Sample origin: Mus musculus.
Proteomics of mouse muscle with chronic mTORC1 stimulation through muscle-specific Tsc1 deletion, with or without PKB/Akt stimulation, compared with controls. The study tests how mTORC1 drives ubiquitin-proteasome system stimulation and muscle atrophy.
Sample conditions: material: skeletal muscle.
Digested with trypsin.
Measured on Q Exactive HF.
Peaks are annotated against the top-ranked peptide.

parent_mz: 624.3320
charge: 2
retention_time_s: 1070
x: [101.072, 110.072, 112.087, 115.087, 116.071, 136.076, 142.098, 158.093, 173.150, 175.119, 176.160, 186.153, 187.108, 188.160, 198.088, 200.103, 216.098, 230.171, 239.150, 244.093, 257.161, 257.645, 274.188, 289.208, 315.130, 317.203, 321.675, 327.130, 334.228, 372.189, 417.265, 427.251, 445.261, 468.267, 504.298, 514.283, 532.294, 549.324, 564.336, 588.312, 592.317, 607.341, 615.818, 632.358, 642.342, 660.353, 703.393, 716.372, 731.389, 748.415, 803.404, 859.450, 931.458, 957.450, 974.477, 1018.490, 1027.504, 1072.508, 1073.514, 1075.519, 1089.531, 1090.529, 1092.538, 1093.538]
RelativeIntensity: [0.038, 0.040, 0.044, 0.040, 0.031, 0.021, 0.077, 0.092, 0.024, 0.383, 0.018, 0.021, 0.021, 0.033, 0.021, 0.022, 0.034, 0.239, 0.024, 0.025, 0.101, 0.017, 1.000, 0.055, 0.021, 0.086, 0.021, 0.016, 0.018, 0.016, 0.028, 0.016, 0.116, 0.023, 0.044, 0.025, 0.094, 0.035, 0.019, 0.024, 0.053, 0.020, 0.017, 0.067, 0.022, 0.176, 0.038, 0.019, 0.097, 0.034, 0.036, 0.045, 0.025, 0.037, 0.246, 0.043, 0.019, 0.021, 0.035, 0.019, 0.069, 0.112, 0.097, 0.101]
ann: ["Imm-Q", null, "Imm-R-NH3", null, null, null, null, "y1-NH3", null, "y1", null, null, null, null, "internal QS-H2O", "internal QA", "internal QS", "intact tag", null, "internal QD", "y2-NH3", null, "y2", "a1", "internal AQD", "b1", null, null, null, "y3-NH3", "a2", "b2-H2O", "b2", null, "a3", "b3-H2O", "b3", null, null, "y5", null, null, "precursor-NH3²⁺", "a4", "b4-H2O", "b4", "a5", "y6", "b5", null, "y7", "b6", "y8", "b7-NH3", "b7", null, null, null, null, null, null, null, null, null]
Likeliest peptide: [TMT6plex]-SQSQAQDVR
Certainty: 99%
Chemical formula: C47[13C]4H87N16[15N]O19 | Calculated monoisotopic mass: 1246.6469 Da | Matched intensity: 75% | Backbone bonds with an ion: 8 of 8 | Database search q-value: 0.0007 | Measured neutral mass: 1246.649 Da